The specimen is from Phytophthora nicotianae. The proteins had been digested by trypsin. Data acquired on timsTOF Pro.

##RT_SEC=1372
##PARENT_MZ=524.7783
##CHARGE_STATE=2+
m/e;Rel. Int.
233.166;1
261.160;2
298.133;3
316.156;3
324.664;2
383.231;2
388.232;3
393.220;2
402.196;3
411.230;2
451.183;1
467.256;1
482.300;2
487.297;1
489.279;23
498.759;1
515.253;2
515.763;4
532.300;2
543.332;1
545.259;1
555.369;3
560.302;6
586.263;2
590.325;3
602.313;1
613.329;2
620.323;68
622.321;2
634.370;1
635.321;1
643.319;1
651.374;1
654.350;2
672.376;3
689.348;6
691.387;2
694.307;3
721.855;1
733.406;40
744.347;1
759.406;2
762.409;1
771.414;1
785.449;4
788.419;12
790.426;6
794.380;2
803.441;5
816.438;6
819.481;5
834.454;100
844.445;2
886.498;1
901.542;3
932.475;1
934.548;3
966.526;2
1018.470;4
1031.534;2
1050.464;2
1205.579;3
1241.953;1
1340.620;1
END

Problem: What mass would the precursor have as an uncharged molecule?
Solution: 1047.542 Da, the result of (m/z minus 1.00728) times 2.

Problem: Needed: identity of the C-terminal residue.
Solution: Arginine (R)

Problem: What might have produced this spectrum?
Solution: DVTLMTNVR
Probability correct: 0.99
Not ruled out: none

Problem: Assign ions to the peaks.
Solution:
834.454	y(7)
620.323	y(5)
733.406	y(6)
489.279	y(4)
816.438	y(7)-H2O
316.156	b(3)
388.232	y(3)
411.230	b(4)-H2O
602.313	y(5)-H2O
643.319	b(6)-H2O

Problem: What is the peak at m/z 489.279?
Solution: m/z 489.279 is labelled y(4), which refers to the last 4 residues (TNVR), charge 1+.

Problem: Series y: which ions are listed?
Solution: y3, y4, y5, y6 and y7.